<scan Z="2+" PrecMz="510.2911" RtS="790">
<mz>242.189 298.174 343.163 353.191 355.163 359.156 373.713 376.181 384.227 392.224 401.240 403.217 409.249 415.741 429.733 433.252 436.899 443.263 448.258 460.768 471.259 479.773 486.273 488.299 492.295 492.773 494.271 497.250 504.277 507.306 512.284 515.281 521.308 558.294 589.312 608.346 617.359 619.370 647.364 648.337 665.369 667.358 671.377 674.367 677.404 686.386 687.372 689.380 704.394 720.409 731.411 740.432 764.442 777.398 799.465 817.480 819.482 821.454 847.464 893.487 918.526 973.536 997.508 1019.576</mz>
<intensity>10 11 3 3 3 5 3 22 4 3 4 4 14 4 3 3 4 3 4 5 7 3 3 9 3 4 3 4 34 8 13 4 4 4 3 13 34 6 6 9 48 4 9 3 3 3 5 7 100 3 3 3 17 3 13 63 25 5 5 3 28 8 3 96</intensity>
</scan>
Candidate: TTLSIKNDK
Posterior probability: 70%
Alternatives: TTLSLKNDK (confidence 30%)
Measured neutral mass: 1018.568 Da
Peaks accounted for for the leading candidate:
298.174  b3-H2O
359.156  y3-NH3
376.181  y3
403.217  b4
409.249  y7^2
443.263  internal-SIKN
471.259  internal-IKND
486.273  y4-H2O
504.277  y4
617.359  y5
686.386  y6-H2O
687.372  y6-NH3
704.394  y6
740.432  b7-H2O
799.465  y7-H2O
817.480  y7
918.526  y8
1019.576  p

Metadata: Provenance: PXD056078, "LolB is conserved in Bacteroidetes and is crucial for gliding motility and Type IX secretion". The sample was obtained from Flavobacterium johnsoniae. For digestion, trypsin was used. These spectra were measured on timsTOF Pro.